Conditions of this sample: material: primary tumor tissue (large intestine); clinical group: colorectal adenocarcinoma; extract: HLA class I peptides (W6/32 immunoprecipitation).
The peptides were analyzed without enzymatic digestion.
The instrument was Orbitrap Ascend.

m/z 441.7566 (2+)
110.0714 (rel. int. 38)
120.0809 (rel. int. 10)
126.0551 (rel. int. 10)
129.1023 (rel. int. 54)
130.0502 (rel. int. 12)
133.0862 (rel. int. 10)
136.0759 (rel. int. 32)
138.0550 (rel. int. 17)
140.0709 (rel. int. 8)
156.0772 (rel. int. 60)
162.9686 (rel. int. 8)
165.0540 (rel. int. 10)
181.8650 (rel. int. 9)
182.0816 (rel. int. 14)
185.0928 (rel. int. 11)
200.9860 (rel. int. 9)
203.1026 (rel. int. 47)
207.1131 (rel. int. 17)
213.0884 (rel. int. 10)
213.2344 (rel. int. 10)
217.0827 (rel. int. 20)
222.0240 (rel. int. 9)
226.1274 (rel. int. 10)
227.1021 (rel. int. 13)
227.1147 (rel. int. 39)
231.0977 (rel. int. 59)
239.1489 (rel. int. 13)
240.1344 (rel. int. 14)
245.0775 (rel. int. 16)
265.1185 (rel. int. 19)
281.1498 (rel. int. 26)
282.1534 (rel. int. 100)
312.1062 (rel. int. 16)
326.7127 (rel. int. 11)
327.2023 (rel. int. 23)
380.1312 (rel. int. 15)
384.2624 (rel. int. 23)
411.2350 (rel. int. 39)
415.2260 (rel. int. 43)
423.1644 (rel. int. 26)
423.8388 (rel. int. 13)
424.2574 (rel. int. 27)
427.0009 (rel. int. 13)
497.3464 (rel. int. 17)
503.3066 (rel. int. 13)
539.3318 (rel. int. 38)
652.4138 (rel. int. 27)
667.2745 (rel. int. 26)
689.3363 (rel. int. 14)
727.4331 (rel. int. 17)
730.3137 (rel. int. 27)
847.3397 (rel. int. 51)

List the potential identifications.
TELKAIAH (99%)

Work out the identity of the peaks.
110.07	immonium H
156.08	y1+
203.10	a2+
213.09	b2-H2O+
227.11	y2+
231.10	b2+
326.71	y6++
384.26	int. KAIA
411.24	y4+
539.33	y5+
652.41	y6+
727.43	b7+